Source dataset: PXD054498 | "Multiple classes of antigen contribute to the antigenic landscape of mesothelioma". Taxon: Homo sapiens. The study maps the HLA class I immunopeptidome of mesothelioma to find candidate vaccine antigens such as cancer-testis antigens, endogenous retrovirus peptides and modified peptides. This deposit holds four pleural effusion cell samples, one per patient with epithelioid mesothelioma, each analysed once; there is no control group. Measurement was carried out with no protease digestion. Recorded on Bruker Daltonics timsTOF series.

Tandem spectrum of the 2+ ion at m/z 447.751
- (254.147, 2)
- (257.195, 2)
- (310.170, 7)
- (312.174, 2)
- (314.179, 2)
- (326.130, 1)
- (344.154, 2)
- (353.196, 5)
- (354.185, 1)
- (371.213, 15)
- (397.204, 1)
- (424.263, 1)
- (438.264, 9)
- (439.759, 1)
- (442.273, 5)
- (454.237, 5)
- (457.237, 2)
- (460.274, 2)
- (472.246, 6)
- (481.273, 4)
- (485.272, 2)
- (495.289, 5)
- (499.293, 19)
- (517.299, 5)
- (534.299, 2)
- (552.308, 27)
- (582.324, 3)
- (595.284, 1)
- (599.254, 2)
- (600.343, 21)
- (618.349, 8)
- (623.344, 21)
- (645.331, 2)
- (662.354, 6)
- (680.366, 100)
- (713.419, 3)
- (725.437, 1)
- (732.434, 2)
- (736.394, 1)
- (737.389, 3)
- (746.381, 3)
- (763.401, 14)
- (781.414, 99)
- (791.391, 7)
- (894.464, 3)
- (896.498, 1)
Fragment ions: 254.147: b3-H2O; 257.195: int(KK); 310.170: y2; 312.174: y6(2+); 314.179: int(AGGK); 438.264: y3; 457.237: b6; 495.289: y4; 552.308: y5; 623.344: y6; 680.366: y7; 713.419: b8; 763.401: y8-H2O; 781.414: y8
Candidates:
1) ITGAGGKKY [0.99]
Mods: none | Formula: C40H67N11O12 | Explained intensity: 68% | Bond coverage: 8 of 8 | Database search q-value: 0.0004 | Source protein: Deoxynucleoside triphosphate triphosphohydrolase SAMHD1 (SAMHD1, Q9Y3Z3) | Protein positions: 399-407 | Organism: Homo sapiens | Measured neutral mass: 893.487 Da